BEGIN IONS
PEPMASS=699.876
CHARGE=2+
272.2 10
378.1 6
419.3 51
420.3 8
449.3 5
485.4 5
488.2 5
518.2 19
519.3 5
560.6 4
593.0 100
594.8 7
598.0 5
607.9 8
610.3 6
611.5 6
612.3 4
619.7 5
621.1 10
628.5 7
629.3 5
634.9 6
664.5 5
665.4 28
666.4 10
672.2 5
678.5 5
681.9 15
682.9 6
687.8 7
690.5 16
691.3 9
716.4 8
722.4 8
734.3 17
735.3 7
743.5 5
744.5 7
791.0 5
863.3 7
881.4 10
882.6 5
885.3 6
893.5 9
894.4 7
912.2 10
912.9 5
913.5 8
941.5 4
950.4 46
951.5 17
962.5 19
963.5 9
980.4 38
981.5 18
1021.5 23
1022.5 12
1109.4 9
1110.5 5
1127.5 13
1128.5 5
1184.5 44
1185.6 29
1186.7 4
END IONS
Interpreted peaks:
m/z 272.2: y2 +PR
m/z 419.3: y3 +F
m/z 518.2: y4 +V
m/z 665.4: y5 +F
m/z 893.5: y7 +DL
m/z 950.4: y8 +G
m/z 1021.5: y9 +A
m/z 1184.5: y10 +Y
m/z 593.0: y10++
m/z 378.1: b3 +TIY
m/z 449.3: b4 +A
m/z 621.1: b6 +GD
m/z 734.3: b7 +L
m/z 881.4: b8 +F
m/z 980.4: b9 +V
m/z 1127.5: b10 +F
m/z 488.2: b5-H2O
m/z 716.4: b7-H2O
m/z 863.3: b8-H2O
m/z 962.5: b9-H2O
m/z 1109.4: b10-H2O
m/z 420.3: y3 isotope
m/z 519.3: y4 isotope
m/z 666.4: y5 isotope
m/z 735.3: b7 isotope
m/z 882.6: b8 isotope
m/z 894.4: y7 isotope
m/z 951.5: y8 isotope
m/z 963.5: b9-H2O isotope
m/z 981.5: b9 isotope
m/z 1022.5: y9 isotope
m/z 1110.5: b10-H2O isotope
m/z 1128.5: b10 isotope
m/z 1185.6: y10 isotope
Putative peptide: TIYAGDLFVFPR, very high, 99%
Molecular formula: C68H99N15O17
Monoisotopic mass: 1397.7343 Da
Bond coverage: 9 of 11
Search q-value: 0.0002
Neutral mass: 1397.737 Da
Stretches of unproven order: T1-I2, P11-R12

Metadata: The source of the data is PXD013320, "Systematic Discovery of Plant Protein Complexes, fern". In terms of species, the sample is from Ceratopteris richardii. Frozen fronds powdered, extracted in Tris/NaCl/NP40 buffer, fractionated by SEC (BioSep SEC-s4000), SP3 bead digestion with trypsin, C18 desalting, Orbitrap Fusion data-dependent CID, 75 min gradient. Conditions of this sample: run type: fraction series; material: frond extract; extract: native extract, size exclusion chromatography. Proteolysis: trypsin. Instrument used: Orbitrap Fusion. Expect fragment mass errors of up to 0.5 m/z.